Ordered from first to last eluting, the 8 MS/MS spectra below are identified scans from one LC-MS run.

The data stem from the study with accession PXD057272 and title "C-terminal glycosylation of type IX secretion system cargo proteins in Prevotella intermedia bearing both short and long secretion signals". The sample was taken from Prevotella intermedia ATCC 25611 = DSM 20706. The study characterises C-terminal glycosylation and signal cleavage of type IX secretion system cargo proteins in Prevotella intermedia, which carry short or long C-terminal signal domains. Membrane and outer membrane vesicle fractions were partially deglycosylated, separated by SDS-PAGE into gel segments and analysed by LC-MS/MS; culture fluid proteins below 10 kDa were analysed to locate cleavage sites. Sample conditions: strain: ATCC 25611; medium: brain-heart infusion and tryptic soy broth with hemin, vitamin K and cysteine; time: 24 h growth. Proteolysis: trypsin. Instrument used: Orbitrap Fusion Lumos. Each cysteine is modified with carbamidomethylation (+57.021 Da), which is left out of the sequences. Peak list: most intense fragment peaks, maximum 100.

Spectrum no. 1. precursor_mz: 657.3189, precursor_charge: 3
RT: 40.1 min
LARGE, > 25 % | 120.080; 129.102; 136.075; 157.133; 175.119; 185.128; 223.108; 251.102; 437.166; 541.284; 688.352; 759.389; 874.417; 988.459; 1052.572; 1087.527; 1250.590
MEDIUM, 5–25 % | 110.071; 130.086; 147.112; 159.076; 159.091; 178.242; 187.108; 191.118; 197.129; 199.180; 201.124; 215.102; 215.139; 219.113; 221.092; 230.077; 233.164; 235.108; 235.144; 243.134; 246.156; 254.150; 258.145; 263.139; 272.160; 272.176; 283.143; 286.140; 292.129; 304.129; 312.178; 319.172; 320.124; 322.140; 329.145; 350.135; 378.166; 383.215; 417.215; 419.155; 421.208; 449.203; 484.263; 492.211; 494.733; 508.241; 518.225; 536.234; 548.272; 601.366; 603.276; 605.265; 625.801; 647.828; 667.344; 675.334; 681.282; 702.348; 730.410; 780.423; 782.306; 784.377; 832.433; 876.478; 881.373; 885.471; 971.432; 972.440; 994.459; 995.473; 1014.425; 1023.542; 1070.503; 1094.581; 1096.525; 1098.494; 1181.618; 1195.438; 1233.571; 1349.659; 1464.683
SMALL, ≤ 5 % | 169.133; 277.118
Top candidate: LASYADVYVNDAFGTAHR (prob. 0.99)
Chemical formula: C88H128N24O28
Calculated monoisotopic mass: 1968.9330 Da
Precursor mass error: +1.0 ppm
Bonds covered: 15 of 17
Measured neutral mass: 1968.935 Da
Stretches of unproven order: L1-A2, Y4-A5
Fragment matches:
ion	m/z
immonium H	110.071
immonium F	120.080
immonium Y	136.075
a2	157.133
int(AS)	159.076
y1	175.119
b2	185.128
int(DV-CO)	187.108
int(AF-CO)	191.118
int(DV)	215.102
int(AF)	219.113
int(SY-CO)	223.108
int(ND)	230.077
int(YA)	235.108
int(VY-CO)	235.144
int(SY)	251.102
b3-H2O	254.150
int(VY)	263.139
b3	272.160
int(ADV)	286.140
int(ASY-H2O)	304.129
y2	312.178
int(ASY)	322.140
int(VND)	329.145
int(YAD)	350.135
int(DVY)	378.166
y3	383.215
b4-H2O	417.215
int(SYAD)	437.166
int(YADV)	449.203
y4	484.263
int(YVND)	492.211
y9²⁺	494.733
y5	541.284
b6-H2O	603.276
y11²⁺	625.801
y12²⁺	675.334
y6	688.352
b7-H2O	702.348
y7	759.389
y8	874.417
y9-NH3	971.432
y9-NH3 iso1	972.440
y9	988.459
y10-NH3	1070.503
y10	1087.527
b10	1096.525
y11-NH3	1233.571
y11	1250.590
y12	1349.659
y13	1464.683

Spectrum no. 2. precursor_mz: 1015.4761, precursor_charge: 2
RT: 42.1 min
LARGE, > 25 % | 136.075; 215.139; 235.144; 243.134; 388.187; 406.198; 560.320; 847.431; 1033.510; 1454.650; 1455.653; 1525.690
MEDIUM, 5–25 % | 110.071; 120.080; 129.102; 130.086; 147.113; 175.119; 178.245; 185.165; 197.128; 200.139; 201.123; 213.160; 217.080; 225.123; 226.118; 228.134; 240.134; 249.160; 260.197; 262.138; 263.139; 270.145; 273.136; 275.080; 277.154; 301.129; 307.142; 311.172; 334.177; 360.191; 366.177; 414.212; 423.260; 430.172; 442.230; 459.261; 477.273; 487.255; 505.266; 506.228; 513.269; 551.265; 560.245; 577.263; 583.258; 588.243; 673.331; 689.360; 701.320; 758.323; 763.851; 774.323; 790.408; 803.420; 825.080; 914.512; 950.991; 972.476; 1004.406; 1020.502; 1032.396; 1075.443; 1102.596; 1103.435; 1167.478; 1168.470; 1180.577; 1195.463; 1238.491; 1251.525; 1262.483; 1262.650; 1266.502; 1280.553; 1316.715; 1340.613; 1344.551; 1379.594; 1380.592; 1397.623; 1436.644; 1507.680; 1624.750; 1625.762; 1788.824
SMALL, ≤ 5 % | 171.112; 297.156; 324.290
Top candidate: EIYVAGGCFWGTEHYIK (prob. 0.99)
Chemical formula: C95H132N22O26S
Calculated monoisotopic mass: 2028.9404 Da
Precursor mass error: -1.3 ppm
Bonds covered: 15 of 16
Measured neutral mass: 2028.938 Da
Stretches of unproven order: E1-I2
Fragment matches:
ion	m/z
immonium H	110.071
immonium F	120.080
y1-H2O	129.102
y1-NH3	130.086
immonium Y	136.075
y1	147.113
int(VA)	171.112
a2	215.139
b2-H2O	225.123
int(VAG)	228.134
int(YV-CO)	235.144
b2	243.134
int(IY-CO)	249.160
y2	260.197
int(YV)	263.139
int(HY-CO)	273.136
int(GGC)	275.080
int(IY)	277.154
int(HY)	301.129
int(YVA)	334.177
b3-H2O	388.187
b3	406.198
int(HYI)	414.212
y3	423.260
int(EHY)	430.172
a4	477.273
b4-H2O	487.255
b4	505.266
y4	560.320
y5	689.360
y6	790.408
y7	847.431
y8	1033.510
y9	1180.577
y10	1340.613
y11-NH3	1380.592
y11	1397.623
y12-H2O	1436.644
y12	1454.650
y12 iso1	1455.653
y13-H2O	1507.680
y13	1525.690
y14	1624.750
y14 iso1	1625.762

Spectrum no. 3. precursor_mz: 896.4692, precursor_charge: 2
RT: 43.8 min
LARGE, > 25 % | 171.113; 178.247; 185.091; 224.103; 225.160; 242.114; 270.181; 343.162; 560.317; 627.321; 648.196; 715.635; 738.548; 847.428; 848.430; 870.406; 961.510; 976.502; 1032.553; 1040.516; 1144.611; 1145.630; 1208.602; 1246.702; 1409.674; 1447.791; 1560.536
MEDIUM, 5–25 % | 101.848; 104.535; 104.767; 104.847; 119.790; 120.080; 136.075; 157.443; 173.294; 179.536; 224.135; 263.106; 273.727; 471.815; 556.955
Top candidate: VAVIGSGPAGLSFAGDM(ox)VK (prob. 0.90)
Chemical formula: C79H130N20O25S
Calculated monoisotopic mass: 1790.9237 Da
Precursor mass error: +0.1 ppm
Bonds covered: 6 of 18
Measured neutral mass: 1790.924 Da
Stretches of unproven order: V1-A2, G5-G7, P8-A9, G10-L11, S12-K19
Fragment matches:
ion	m/z
immonium F	120.080
b2	171.113
int(SGP-H2O)	224.103
int(SGP)	242.114
b3	270.181
y8	870.406
y10	1040.516
y12	1208.602
y15	1409.674

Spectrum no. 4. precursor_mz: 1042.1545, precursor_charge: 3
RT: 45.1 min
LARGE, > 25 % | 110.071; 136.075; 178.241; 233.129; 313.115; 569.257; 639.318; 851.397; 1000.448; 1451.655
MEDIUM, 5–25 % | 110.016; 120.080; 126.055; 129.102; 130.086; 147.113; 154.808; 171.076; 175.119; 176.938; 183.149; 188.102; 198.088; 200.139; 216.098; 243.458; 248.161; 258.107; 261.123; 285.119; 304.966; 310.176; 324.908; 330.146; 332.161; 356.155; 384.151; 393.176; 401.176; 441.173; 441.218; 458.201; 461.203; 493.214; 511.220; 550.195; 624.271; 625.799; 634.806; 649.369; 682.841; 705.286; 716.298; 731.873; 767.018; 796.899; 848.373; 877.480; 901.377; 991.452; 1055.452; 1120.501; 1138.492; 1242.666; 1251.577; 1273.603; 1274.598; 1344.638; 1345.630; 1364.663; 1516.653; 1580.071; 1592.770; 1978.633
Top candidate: QSGGAGQFGEVHLIVEPYAEGM(ox)PDPTMYK (prob. 0.90)
Chemical formula: C138H206N34O45S2
Calculated monoisotopic mass: 3123.4318 Da
Precursor mass error: +3.2 ppm
Bonds covered: 11 of 28
Measured neutral mass: 3123.442 Da
Stretches of unproven order: Q1-S2, Q7-L13, I14-E20, G21-M22, P23-D24, P25-T26
Fragment matches:
ion	m/z
immonium H	110.071
immonium F	120.080
y1-H2O	129.102
y1-NH3	130.086
immonium Y	136.075
y1	147.113
a2	188.102
b2-H2O	198.088
b2	216.098
int(PY-CO)	233.129
int(AEG)	258.107
int(PY)	261.123
y2	310.176
b4-NH3	313.115
b4	330.146
int(PYA)	332.161
b5-NH3	384.151
b5	401.176
b6-NH3	441.173
y3	441.218
b6	458.201
int(EPYA)	461.203
int(PTMY)	493.214
b12-H2O²⁺	569.257
b13-H2O²⁺	625.799
b13²⁺	634.806
y5	639.318
b14-NH3²⁺	682.841
b8-NH3	716.298
b15-H2O²⁺	731.873
b16-NH3²⁺	796.899
y7	851.397
b10-H2O	901.377
y9-CH4SO	991.452
b11-H2O	1000.448
y9	1055.452
y10-CH4SO	1120.501
b12-NH3	1138.492
b13-NH3	1251.577
b14-NH3	1364.663
y13-CH4SO	1451.655
b16-NH3	1592.770

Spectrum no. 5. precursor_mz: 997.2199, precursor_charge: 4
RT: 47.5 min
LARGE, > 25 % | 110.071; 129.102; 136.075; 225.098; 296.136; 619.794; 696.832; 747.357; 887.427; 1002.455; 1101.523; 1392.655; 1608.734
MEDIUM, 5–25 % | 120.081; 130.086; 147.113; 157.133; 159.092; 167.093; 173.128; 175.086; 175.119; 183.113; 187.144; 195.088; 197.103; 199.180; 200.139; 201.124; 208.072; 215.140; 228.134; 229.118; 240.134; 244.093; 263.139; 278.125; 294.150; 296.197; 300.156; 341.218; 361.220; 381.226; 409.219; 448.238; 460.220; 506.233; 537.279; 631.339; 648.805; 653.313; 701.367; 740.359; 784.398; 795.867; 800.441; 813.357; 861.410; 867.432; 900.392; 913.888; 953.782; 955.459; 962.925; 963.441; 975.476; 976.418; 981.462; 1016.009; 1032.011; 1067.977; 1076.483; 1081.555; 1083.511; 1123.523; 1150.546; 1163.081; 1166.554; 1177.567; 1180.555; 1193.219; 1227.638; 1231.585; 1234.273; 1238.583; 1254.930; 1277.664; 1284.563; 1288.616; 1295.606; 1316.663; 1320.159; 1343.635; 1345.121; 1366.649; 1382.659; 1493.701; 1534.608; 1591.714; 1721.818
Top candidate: SHAIQM(ox)EYEQDGEKYVLNLIDTPGHVDFSYEVSR (prob. 0.99)
Chemical formula: C175H261N45O60S
Calculated monoisotopic mass: 3984.8476 Da
Precursor mass error: +0.7 ppm
Bonds covered: 21 of 33
Measured neutral mass: 3984.850 Da
Stretches of unproven order: S1-H2, M6-E7, E9-E13, K14-V16, L17-N18, S29-E31, V32-S33
Fragment matches:
ion	m/z
immonium H	110.071
immonium F	120.081
immonium Y	136.075
int(GH-CO)	167.093
y1	175.119
int(GH)	195.088
a2	197.103
int(LN-CO)	200.139
int(ID-CO)	201.124
b2	225.098
int(LN)	228.134
int(ID)	229.118
int(QD)	244.093
int(YV)	263.139
b3-H2O	278.125
b3	296.136
int(LNL)	341.218
y3	361.220
a4	381.226
b4	409.219
int(AIQM(ox))	460.220
int(PGHVD)	506.233
b5	537.279
y10²⁺	619.794
y12²⁺	696.832
y6	740.359
y13²⁺	747.357
y14-H2O²⁺	795.867
b7	813.357
y15²⁺	861.410
y7	887.427
b16²⁺	962.925
b8	976.418
y8	1002.455
b18-NH3²⁺	1067.977
b18²⁺	1076.483
y9-H2O	1083.511
y9	1101.523
y30³⁺	1193.219
y10	1238.583
y11	1295.606
y12	1392.655
y13	1493.701
b13	1534.608
y14-NH3	1591.714
y14	1608.734
y15	1721.818

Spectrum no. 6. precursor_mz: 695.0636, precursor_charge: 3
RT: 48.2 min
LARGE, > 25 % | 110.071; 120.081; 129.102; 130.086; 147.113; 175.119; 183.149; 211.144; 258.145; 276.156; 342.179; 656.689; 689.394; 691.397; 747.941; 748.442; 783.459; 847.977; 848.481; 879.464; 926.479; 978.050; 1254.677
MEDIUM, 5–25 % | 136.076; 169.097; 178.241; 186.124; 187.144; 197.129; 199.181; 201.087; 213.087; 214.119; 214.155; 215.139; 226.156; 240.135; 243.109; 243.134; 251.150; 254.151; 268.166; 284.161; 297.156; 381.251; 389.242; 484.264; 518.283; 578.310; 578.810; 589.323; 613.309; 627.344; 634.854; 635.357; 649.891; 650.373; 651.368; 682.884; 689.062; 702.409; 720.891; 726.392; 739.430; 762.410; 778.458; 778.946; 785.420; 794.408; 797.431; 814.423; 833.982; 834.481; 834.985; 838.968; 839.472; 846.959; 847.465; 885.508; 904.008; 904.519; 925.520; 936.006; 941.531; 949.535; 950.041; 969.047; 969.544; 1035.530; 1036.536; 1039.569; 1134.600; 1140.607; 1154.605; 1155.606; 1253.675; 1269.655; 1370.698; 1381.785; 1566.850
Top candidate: KGQTLQEVRDLLLAEIEK (prob. 0.99)
Chemical formula: C91H159N25O30
Calculated monoisotopic mass: 2082.1685 Da
Precursor mass error: +0.2 ppm
Bonds covered: 13 of 17
Measured neutral mass: 2082.169 Da
Stretches of unproven order: L5-E7, V8-D10
Fragment matches:
ion	m/z
y1-H2O	129.102
y1-NH3	130.086
y1	147.113
b2-NH3	169.097
b2	186.124
y2-H2O	258.145
y2	276.156
b3-NH3	297.156
y3	389.242
y4	518.283
b10²⁺	578.310
b10²⁺ iso1	578.810
y5	589.323
b11²⁺	634.854
y11²⁺	649.891
b12-NH3²⁺	682.884
p-H2O³⁺	689.062
p-NH3³⁺	689.394
b12²⁺	691.397
y6	702.409
b13-NH3²⁺	739.430
b13²⁺	747.941
b13²⁺ iso1	748.442
b14²⁺	783.459
b7	785.420
y14²⁺	834.985
b15-H2O²⁺	838.968
b15-NH3²⁺	839.472
b15²⁺	847.977
b15²⁺ iso1	848.481
y15²⁺	885.508
b16²⁺	904.519
y16²⁺	949.535
y16²⁺ iso1	950.041
b17²⁺	969.047
y17-NH3²⁺	969.544
y17²⁺	978.050
b10	1155.606
b12	1381.785
Likely interfering peptide: LPIGLM(ox)SVVDNFKYQALR/3 at m/z 694.04, with y1 175.119, b2 211.144, b4 381.251, y6 778.458, y8 1039.569, y9 1154.605, y10 1253.675

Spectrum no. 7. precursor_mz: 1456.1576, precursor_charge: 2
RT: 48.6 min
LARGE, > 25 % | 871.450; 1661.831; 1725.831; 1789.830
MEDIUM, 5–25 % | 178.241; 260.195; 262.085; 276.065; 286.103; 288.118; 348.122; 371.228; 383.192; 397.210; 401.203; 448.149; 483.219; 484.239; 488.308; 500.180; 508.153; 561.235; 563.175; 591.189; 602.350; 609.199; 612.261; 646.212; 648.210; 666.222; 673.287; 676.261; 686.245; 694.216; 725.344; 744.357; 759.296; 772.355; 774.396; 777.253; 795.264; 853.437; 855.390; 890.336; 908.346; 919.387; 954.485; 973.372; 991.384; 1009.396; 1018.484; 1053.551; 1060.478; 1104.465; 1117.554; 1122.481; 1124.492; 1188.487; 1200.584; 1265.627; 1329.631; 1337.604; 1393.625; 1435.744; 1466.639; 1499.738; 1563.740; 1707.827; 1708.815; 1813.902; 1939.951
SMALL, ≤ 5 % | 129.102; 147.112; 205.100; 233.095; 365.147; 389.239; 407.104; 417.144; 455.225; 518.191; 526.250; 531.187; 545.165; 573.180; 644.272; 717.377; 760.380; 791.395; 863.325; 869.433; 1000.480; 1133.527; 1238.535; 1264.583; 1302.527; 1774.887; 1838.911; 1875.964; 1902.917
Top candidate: TMDCTGEITLPEGIEM(ox)VM(ox)PGDNVEIK (prob. 0.99)
Chemical formula: C120H199N29O46S4
Calculated monoisotopic mass: 2910.3007 Da
Precursor mass error: -0.0 ppm
Bonds covered: 22 of 25
Measured neutral mass: 2910.301 Da
Stretches of unproven order: T1-M2, P11-E12, G13-I14
Fragment matches:
ion	m/z
y1-H2O	129.102
y1	147.112
a2	205.100
b2	233.095
y2	260.195
int(CT)	262.085
int(DC)	276.065
int(TGE)	288.118
b3	348.122
y3-H2O	371.228
y3	389.239
int(LPEG)	397.210
int(TGEI)	401.203
int(MDC)	407.104
int(M(ox)PGD)	417.144
int(CTGE)	448.149
int(PGDNV)	483.219
y4	488.308
b4	508.153
int(PEGIE)	526.250
b5-H2O	591.189
y5	602.350
b5	609.199
int(PGDNVE)	612.261
b6-H2O	648.210
b6	666.222
int(PEGIEM(ox))	673.287
y6	717.377
y7	774.396
b7-H2O	777.253
b7	795.264
y8-H2O	853.437
y8	871.450
b8-H2O	890.336
b8	908.346
y9-CH4SO	954.485
b9-H2O	991.384
y9-H2O	1000.480
b9	1009.396
y9	1018.484
y10-CH4SO	1053.551
b10-H2O	1104.465
y10	1117.554
b10	1122.481
y11-CH4SO	1200.584
y11	1264.583
y12-CH4SO	1329.631
y12	1393.625
y14-CH4SO	1499.738
y14	1563.740
y16-CH4SO	1725.831
y16	1789.830
y17-CH4SO	1838.911
y17	1902.917

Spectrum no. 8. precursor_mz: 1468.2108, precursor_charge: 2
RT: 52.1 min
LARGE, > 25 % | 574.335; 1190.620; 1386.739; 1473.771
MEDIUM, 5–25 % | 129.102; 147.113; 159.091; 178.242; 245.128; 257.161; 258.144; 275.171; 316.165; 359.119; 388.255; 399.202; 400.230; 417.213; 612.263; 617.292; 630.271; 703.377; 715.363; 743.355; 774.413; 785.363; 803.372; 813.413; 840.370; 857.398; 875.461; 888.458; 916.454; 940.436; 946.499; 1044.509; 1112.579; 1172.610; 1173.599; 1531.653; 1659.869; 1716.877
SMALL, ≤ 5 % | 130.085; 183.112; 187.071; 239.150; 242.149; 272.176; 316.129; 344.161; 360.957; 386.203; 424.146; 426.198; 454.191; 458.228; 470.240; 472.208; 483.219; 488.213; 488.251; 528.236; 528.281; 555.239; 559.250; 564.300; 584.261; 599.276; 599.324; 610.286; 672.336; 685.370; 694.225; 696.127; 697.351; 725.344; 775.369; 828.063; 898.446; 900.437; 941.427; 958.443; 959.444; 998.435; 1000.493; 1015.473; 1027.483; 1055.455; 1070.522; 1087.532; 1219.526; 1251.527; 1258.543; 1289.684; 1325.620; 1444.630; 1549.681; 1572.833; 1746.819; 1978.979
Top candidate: IGEGDTGLNTGGM(ox)GSVSPVPFATAEWLQK (prob. 0.99)
Chemical formula: C128H199N33O44S
Calculated monoisotopic mass: 2934.4069 Da
Precursor mass error: +0.0 ppm
Bonds covered: 21 of 28
Measured neutral mass: 2934.407 Da
Stretches of unproven order: I1-D5, T6-G7, G12-M13, P20-F21
Fragment matches:
ion	m/z
y1-H2O	129.102
y1-NH3	130.085
y1	147.113
immonium W	159.091
int(GE)	187.071
int(LQ)	242.149
int(PF)	245.128
y2-H2O	257.161
y2-NH3	258.144
y2	275.171
int(EW)	316.129
int(PFA)	316.165
int(GEGD)	359.119
int(TGLN)	386.203
y3	388.255
int(PFAT)	417.213
b5-H2O	454.191
b5	472.208
int(TAEW)	488.213
int(PFATA)	488.251
b6-H2O	555.239
y4	574.335
b7-H2O	612.263
int(PFATAE)	617.292
b7	630.271
y5-H2O	685.370
y5	703.377
a8	715.363
b8-H2O	725.344
b8	743.355
y6	774.413
b9-NH3	840.370
b9	857.398
y7	875.461
b10-H2O	940.436
b10-NH3	941.427
y8	946.499
b10	958.443
b10 iso1	959.444
b11-NH3	998.435
b11	1015.473
b12-NH3	1055.455
y10-H2O	1172.610
y10-NH3	1173.599
y10	1190.620
b13	1219.526
b14-H2O	1258.543
y11	1289.684
y12	1386.739
b16-H2O	1444.630
y13	1473.771
b17-H2O	1531.653
b17	1549.681
y14	1572.833
y15	1659.869
y16	1716.877